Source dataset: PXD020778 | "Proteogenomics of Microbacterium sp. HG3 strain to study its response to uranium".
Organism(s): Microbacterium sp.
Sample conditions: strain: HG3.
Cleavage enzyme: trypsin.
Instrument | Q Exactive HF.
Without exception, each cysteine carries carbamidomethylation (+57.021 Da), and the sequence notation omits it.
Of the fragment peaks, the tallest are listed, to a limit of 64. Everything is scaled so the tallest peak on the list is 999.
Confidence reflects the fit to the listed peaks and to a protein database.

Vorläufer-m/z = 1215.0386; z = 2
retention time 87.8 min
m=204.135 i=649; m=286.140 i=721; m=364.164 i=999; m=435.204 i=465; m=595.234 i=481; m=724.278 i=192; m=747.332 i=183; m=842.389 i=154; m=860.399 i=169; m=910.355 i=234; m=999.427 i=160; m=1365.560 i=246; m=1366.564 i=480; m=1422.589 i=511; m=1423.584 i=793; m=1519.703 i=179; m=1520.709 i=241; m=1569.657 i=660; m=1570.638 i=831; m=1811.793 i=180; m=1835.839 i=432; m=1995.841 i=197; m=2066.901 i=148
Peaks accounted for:
204.135 y(2)
364.164 y(3)
435.204 y(4)
595.234 y(5)
724.278 y(6)
910.355 y(7)
1365.560 y(11)
1422.589 y(12)
1569.657 y(13)
286.140 b(3)
747.332 b(7)
1423.584 y(12) 13C
Putative peptide: DGLFGEQIFGPSRDWECACGK 0.99
Chemical formula: C105H153N29O34S2; Theoretical neutral mass: 2428.0576 Da; Bonds covered: 11 of 20; Neutral mass: 2428.063 Da; Order not fixed by the main ion series: D1-L3, F4-Q7, P11-D14, G20-K21